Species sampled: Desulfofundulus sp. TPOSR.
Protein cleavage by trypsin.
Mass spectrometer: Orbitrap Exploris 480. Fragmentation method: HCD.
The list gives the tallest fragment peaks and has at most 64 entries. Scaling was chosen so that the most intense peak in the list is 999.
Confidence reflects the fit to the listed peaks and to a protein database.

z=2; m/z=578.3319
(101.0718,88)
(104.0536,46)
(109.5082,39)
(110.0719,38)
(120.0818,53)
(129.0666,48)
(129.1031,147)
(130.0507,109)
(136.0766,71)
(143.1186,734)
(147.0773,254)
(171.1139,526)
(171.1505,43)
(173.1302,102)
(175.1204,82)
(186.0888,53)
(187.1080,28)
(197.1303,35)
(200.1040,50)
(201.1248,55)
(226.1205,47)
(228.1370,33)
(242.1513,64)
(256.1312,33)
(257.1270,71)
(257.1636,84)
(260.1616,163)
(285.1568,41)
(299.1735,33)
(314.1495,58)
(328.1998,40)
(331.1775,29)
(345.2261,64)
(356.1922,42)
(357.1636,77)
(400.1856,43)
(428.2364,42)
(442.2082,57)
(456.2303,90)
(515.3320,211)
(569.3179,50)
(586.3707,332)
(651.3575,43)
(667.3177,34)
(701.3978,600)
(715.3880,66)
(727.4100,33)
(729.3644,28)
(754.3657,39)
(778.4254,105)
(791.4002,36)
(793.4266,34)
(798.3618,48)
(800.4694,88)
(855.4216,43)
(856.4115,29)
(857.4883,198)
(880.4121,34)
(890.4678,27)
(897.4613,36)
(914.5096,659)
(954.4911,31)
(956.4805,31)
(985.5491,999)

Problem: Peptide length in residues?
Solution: Residue count: 13.

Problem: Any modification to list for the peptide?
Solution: None.

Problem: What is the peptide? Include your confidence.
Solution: AVAGGVDAGLGIR
How sure: confident, 99%

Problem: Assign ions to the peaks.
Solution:
175.12  y1 +R
345.23  y3 +GI
515.33  y5 +GL
586.37  y6 +A
701.40  y7 +D
800.47  y8 +V
857.49  y9 +G
914.51  y10 +G
985.55  y11 +A
171.11  b2 +AV
242.15  b3 +A
299.17  b4 +G
356.19  b5 +G
328.20  y3-17
793.43  b10-18
143.12  a2
101.07  int. AG-28
129.07  int. AG
186.09  int. AGG
228.14  int. VAG
285.16  int. VAGG

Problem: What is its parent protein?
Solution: Molybdopterin molybdenumtransferase (GFC01_00415, A0A6N7ILB3, Desulfofundulus thermobenzoicus), residues 568 to 580 (other genes whose proteins hold it: 1).

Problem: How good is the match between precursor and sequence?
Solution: The mass error is +7.3 ppm, as the calculated m/z is 578.3277.